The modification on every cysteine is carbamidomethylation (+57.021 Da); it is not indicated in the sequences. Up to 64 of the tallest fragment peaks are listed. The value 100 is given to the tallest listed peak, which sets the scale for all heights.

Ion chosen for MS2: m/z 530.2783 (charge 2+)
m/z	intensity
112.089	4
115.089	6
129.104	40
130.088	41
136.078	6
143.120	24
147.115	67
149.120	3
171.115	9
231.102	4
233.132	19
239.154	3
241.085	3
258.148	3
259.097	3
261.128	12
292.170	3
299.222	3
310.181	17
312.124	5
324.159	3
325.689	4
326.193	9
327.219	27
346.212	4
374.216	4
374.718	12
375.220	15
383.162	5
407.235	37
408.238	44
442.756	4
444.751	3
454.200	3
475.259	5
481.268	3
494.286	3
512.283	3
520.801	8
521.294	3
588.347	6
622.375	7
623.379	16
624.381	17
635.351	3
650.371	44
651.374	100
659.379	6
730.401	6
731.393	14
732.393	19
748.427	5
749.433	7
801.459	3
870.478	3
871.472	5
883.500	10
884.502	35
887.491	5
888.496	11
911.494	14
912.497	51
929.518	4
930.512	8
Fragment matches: 147.115 [y1 +K], 475.259 [y4 +AEQ], 588.347 [y5 +L], 659.379 [y6 +A], 801.459 [y8 +AA], 930.512 [y9 +E], 259.097 [b2 +EE], 129.104 [y1-H2O], 130.088 [y1-NH3], 258.148 [y2-NH3], 912.497 [y9-H2O], 241.085 [b2-H2O], 312.124 [b3-H2O], 383.162 [b4-H2O], 454.200 [b5-H2O], 231.102 [a2]
Best match: EEAAALAEQK (prob. 98%)
PTMs: none
Precursor error: +16.6 ppm
Organism: Brochothrix thermosphacta
Observed mass: 1058.542 Da
Stretches of unproven order: A7-Q9

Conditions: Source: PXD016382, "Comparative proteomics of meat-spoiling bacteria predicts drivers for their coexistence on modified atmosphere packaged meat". Experimental condition: material: bacterial cells; medium: meat simulation medium; time: exponential growth phase. The protease used was trypsin. MS instrument: Q Exactive HF-X | fragmentation: HCD.